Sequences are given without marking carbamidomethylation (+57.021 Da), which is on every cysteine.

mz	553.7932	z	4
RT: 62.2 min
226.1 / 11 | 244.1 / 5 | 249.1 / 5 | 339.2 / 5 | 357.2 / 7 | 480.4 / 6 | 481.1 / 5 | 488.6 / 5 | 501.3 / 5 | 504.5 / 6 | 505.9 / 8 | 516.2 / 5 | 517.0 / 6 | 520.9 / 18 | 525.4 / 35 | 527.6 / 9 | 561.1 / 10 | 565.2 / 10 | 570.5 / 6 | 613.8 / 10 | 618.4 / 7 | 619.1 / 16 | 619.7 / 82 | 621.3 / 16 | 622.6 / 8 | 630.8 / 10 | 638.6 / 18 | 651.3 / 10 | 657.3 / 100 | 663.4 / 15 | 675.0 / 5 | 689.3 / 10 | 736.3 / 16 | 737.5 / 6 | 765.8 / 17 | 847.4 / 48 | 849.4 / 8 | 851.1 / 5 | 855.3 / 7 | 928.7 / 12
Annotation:
621.3	y5
736.3	y6
849.4	y7
630.8	y11^2
765.8	y13^2
847.4	y14^2
565.2	y14^3
928.7	y15^2
619.7	y15^3
657.3	y16^3
244.1	b2
357.2	b3
618.4	b10^2
689.3	b17^3
226.1	b2-H2O
339.2	b3-H2O
737.5	y6 isotope
Hits:
* DKIYYNRPGKQLDARFVE, probability 0.99
PTMs: none | Molecular formula: C100H154N28O29 | Error: +0.0 ppm | Cleavages seen: 10 of 17

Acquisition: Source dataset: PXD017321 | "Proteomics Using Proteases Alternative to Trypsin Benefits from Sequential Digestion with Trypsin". Sample source (organism): Schizosaccharomyces pombe OY26. Cells lysed in RIPA with protease inhibitors, short in-gel run on 4-12% Bis-Tris gel, reduction/alkylation, in-gel digestion (AspN or GluC, 16 h), C18 StageTip desalting; nanoLC C18 110 min gradient, Orbitrap Elite, top-20 CID in ion trap. Conditions of this sample: strain: oy26; material: whole cell lysate; extract: in-gel digest with GluC. enzyme=Glu-C. The fragmentation method was CID, and the measurements were made on LTQ Orbitrap Elite. Fragment masses are of low resolution, good to about 0.5 m/z.